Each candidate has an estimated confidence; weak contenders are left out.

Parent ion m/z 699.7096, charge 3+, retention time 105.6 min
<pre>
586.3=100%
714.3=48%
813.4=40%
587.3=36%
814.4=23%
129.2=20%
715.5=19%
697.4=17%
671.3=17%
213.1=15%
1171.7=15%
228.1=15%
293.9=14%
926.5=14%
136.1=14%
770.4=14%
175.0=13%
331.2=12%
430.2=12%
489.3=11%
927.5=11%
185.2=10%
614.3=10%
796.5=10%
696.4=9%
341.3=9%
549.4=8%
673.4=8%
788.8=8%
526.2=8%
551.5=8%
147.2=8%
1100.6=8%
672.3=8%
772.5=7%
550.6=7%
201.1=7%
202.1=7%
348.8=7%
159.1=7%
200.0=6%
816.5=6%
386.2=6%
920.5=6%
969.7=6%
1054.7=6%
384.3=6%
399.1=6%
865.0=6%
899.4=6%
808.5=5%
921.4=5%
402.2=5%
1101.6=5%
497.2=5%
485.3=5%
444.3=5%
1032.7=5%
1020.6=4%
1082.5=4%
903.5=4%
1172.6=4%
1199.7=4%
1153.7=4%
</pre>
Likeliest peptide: SAVPDLSSDLGMNIFKKFK (confidence 90%)
Modified residues: none
Molecular formula: C95H153N23O28S
Explained intensity: 17%
Cleavages seen: 6 of 18
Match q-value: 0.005
From protein: Protein unc-80 homolog (UNC80, Q8N2C7)
Taxon: Homo sapiens
Observed mass: 2096.107 Da
Peaks accounted for: y1-H2O at 129.2; y1 at 147.2; b2 at 159.1; y16 3+ at 614.3; y11 2+ at 671.3; y5 at 697.4; y12 2+ at 714.3; y16 2+ at 920.5

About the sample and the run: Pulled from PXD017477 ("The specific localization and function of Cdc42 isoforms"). Species sampled: Homo sapiens. Experimental condition: strain: HEK; material: cell lysate; extract: GFP-Trap immunoprecipitation, on-bead trypsin/LysC digest; time: 2 days after transfection. For digestion, trypsin was used. The spectra come from Orbitrap Fusion, and fragmentation was by HCD. The fragment scans are low resolution (about ±0.5 m/z).